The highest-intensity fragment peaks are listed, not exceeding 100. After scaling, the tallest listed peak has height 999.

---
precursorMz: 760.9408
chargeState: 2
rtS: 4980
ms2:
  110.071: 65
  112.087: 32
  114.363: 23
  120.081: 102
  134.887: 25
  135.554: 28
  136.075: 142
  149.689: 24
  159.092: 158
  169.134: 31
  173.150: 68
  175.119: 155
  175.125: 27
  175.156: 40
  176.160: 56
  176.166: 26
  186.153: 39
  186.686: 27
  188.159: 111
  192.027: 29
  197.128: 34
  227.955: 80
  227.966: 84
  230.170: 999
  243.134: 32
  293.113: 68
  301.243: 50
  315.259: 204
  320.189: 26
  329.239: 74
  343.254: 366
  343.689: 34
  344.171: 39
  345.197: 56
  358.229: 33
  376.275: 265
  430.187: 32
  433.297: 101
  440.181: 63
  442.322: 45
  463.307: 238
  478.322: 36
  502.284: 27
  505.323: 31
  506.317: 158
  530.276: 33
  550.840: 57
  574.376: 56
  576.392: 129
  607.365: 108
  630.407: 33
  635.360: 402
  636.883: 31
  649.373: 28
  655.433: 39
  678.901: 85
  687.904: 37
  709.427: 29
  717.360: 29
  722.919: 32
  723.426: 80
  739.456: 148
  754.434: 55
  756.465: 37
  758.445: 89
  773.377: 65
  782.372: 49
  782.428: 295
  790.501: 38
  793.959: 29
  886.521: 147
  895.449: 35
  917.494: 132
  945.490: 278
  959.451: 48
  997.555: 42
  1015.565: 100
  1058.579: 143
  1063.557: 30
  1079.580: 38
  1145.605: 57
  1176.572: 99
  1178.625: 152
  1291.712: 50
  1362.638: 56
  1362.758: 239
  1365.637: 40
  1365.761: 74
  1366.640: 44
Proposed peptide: (tmt)-LYEFYLSK(tmt)
Match probability: 0.99
Elemental formula: C69[13C]8H115N11[15N]2O18
Monoisotopic mass: 1519.8692 Da
Precursor error: -1.4 ppm
Intensity explained: 59%
Precursor neutral mass: 1519.867 Da
Residues whose order the peaks leave open: none
Interpreted peaks: 376.275 y1 | 463.307 y2 | 576.392 y3 | 739.456 y4 | 886.521 y5 | 1015.565 y6 | 1178.625 y7 | 343.254 b1 | 506.317 b2 | 635.360 b3 | 782.428 b4 | 945.490 b5 | 1058.579 b6 | 1145.605 b7 | 997.555 y6-H2O | 315.259 a1 | 478.322 a2 | 607.365 a3 | 754.434 a4 | 917.494 a5 | 293.113 int. YE | 440.181 int. YEF | 120.081 F immonium | 136.075 Y immonium | 230.170 intact tag

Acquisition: The sample was taken from Drosophila melanogaster. Sample conditions: material: embryos; time: 18-24 h after egg laying; extract: anti-HA immunoprecipitation; mixed conditions: BRWD3-HA IP and Oregon-R control IP, 3 replicates each. The digestion used trypsin. The instrument in this experiment was Orbitrap Fusion; ions were fragmented by HCD.